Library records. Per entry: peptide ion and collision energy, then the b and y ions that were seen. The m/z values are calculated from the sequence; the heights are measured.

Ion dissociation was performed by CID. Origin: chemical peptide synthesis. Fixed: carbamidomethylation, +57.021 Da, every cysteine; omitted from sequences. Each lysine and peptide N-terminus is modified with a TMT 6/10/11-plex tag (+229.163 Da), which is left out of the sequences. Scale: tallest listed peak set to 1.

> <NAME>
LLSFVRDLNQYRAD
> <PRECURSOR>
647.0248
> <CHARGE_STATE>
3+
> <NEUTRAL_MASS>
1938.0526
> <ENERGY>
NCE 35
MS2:
343.254:0.18 b1
361.183:0.03 y3
456.338:0.13 b2
473.308:0.23 b6²⁺
497.733:0.03 y8²⁺
524.246:0.36 y4
530.821:0.49 b7²⁺
543.370:0.23 b3
575.784:0.13 y9²⁺
587.363:0.26 b8²⁺
625.318:1.00 y10²⁺
652.305:0.08 y5
690.439:0.28 b4
698.852:0.05 y11²⁺
708.414:0.54 b10²⁺
742.368:0.18 y12²⁺
766.348:0.18 y6
789.507:0.36 b5
798.910:0.59 y13²⁺
879.432:0.31 y7
903.515:0.05 b13²⁺
945.608:0.03 b6
994.459:0.15 y8

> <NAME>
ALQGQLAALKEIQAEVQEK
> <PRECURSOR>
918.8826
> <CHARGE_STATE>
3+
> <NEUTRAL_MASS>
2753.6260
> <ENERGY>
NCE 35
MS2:
301.207:0.23 b1
376.276:0.53 y1
414.291:0.26 b2
505.318:0.30 y2
530.795:0.05 y7²⁺
542.350:0.25 b3
599.371:0.04 b4
633.377:0.25 y3
727.430:0.61 b5
732.445:0.53 y4
791.490:1.00 b11²⁺
830.488:0.28 y10²⁺
840.514:0.32 b6
848.032:0.58 b12²⁺
861.488:0.40 y5
887.030:0.96 y11²⁺
911.551:0.16 b7
922.548:0.04 y12²⁺
932.525:0.37 y6
947.580:0.40 b14²⁺
958.067:0.23 y13²⁺
982.588:0.19 b8
1012.101:0.63 b15²⁺
1014.609:0.21 y14²⁺
1060.584:0.37 y7
1061.635:0.60 b16²⁺
1078.638:0.07 y15²⁺
1095.672:0.19 b9
1107.149:0.47 y16²⁺
1125.665:0.35 b17²⁺
1171.178:0.37 y17²⁺
1173.668:0.35 y8
1190.186:0.42 b18²⁺
1227.720:0.26 y18²⁺
1302.710:0.12 y9
1452.930:0.05 b10
1581.973:0.05 b11
1659.968:0.04 y10
1695.057:0.05 b12

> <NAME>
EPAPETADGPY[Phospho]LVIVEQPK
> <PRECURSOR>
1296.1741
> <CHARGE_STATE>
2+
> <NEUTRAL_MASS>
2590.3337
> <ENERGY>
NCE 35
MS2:
376.276:0.02 y1
456.266:0.02 b2
473.328:0.15 y2
527.303:0.09 b3
601.387:0.06 y3
730.430:0.08 y4
753.398:0.05 b5
829.498:0.10 y5
854.446:0.04 b6
919.979:0.01 y14²⁺
925.483:0.06 b7
942.582:0.09 y6
984.500:0.01 y15²⁺
1033.026:0.03 y16²⁺
1040.510:1.00 b8
1041.651:0.60 y7
1097.531:0.04 b9
1117.071:0.09 y18²⁺
1154.735:0.02 y8
1194.584:0.02 b10
1397.764:0.01 y9
1494.817:0.03 y10
1550.698:0.03 b12
1551.839:0.59 y11
1649.766:0.03 b13
1666.865:0.04 y12
1737.903:0.01 y13
1762.850:0.04 b14
1838.950:0.03 y14
1861.919:0.03 b15
1967.993:0.01 y15
1990.961:0.03 b16